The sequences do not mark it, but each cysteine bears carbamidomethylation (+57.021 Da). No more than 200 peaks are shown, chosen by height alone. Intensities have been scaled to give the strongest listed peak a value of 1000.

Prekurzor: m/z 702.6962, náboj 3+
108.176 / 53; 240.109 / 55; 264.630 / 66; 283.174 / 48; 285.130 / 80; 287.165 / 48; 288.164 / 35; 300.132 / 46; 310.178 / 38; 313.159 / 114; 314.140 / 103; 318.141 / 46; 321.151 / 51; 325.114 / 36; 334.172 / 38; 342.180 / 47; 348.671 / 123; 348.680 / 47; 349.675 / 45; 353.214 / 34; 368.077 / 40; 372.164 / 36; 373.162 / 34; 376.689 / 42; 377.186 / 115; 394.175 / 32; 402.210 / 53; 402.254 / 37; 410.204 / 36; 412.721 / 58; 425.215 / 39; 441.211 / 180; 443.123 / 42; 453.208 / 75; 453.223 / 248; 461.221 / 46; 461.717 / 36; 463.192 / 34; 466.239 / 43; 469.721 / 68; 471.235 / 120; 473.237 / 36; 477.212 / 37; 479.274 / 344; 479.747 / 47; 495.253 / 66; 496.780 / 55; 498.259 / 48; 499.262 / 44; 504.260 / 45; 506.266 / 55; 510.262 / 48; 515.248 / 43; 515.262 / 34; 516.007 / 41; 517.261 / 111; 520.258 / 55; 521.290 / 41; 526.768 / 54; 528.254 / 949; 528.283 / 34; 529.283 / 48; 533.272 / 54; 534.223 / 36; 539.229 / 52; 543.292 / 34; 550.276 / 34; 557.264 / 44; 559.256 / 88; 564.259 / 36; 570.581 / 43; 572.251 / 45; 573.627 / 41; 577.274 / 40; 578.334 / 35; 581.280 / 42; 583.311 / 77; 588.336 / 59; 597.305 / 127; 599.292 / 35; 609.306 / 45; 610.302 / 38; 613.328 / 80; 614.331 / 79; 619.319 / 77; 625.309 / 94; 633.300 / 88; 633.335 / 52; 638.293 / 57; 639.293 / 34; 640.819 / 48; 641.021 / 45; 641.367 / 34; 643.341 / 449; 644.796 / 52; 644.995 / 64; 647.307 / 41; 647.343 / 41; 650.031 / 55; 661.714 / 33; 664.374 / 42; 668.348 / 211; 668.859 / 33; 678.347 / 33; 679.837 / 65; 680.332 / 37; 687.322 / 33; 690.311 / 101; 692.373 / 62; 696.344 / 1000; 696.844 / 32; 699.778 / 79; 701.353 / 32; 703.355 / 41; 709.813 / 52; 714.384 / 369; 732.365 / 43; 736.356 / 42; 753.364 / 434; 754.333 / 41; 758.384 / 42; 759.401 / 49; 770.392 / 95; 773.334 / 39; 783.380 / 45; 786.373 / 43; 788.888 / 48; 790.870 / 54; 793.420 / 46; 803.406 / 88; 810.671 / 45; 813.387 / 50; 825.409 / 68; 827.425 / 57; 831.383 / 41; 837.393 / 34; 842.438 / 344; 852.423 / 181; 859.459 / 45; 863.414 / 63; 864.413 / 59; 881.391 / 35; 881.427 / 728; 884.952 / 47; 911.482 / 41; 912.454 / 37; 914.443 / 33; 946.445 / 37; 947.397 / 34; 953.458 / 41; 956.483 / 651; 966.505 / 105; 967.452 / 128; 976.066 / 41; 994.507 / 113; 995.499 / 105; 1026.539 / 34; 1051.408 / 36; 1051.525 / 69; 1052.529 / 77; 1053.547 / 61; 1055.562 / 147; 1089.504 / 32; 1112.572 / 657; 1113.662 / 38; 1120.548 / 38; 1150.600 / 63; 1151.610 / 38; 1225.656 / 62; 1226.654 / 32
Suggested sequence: HFSVGPAGQLGVNQAYGIYK, probability 99%
Modifications: none
Calculated monoisotopic mass: 2105.0694 Da
Mass error: -1.3 ppm
Intensity explained: 54%
Neutral mass: 2105.067 Da
Order not fixed by the main ion series: H1-F2, Y16-I18, Y19-K20
Fragment annotation:
- 264.630: b5^2
- 285.130: b2
- 310.178: y2
- 313.159: b6^2
- 334.172: FSV internal
- 348.680: b7^2
- 372.164: b3
- 377.186: b8^2
- 441.211: b9^2
- 453.223: b4-H2O
- 471.235: b4
- 477.212: NQAY internal
- 517.261: b11-H2O^2
- 528.254: b5
- 528.283: y9^2
- 613.328: y11^2
- 625.309: b6
- 643.341: y5
- 668.348: a7
- 668.859: y12-NH3^2
- 678.347: b7-H2O
- 696.344: b7
- 714.384: y6
- 732.365: b15^2
- 753.364: b8
- 825.409: y7-NH3
- 842.438: y7
- 859.459: y17-NH3^2
- 863.414: b9-H2O
- 864.413: b9-H2O M+1
- 881.427: b9
- 911.482: y18^2
- 956.483: y8
- 994.507: b10
- 1051.525: b11
- 1052.529: b11 M+1
- 1055.562: y9
- 1112.572: y10
- 1150.600: b12
- 1151.610: b12 M+1
- 1225.656: y11
- 1226.654: y11 M+1

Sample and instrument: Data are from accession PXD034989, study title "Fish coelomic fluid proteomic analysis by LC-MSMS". Peptides were produced with trypsin as the protease. Spectrometer: timsTOF Pro.